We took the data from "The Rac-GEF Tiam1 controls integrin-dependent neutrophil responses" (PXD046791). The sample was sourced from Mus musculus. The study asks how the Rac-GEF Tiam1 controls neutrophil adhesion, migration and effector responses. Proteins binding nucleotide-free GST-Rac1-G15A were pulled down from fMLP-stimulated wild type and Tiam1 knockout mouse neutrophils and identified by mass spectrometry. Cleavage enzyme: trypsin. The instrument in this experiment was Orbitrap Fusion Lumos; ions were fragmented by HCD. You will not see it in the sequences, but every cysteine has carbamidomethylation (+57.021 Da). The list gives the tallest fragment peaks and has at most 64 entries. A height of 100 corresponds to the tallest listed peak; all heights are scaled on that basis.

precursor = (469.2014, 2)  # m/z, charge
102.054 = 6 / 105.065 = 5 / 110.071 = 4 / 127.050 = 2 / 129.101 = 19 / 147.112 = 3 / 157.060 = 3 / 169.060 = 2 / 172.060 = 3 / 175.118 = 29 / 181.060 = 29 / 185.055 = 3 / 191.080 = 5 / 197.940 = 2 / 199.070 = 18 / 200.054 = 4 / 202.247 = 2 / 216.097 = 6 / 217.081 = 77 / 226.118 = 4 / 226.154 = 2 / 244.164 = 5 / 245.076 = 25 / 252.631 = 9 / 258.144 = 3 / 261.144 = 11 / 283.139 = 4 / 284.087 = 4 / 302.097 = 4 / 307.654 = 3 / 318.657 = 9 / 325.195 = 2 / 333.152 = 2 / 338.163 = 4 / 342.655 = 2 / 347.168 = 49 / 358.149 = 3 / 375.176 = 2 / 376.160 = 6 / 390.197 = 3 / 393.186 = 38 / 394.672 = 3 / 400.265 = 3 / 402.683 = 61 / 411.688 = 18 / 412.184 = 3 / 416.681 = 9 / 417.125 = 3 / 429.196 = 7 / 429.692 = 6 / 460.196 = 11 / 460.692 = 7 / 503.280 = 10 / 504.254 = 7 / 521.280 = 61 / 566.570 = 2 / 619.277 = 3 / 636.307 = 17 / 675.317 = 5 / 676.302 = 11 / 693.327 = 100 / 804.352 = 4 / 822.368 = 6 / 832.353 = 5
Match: DEGDKW[Dioxidation]R
Assignment confidence: good
Other contenders: none
Chemical formula: C38H56N12O16 | Share of listed intensity explained: 73% | Bond coverage: 6 of 6 | Source protein: Glutathione S-transferase class-mu 26 kDa isozyme (P08515) | Organism: Schistosoma japonicum
Peaks accounted for:
175.118 → y1
393.186 → y2
521.280 → y3
636.307 → y4
318.657 → y4++
693.327 → y5
347.168 → y5++
822.368 → y6
411.688 → y6++
245.076 → b2
302.097 → b3
417.125 → b4
375.176 → y2-H2O
376.160 → y2-NH3
504.254 → y3-NH3
619.277 → y4-NH3
675.317 → y5-H2O
676.302 → y5-NH3
338.163 → y5-H2O++
804.352 → y6-H2O
402.683 → y6-H2O++
284.087 → b3-H2O
217.081 → a2
460.196 → precursor-H2O++
460.692 → precursor-NH3++
102.054 → imm. E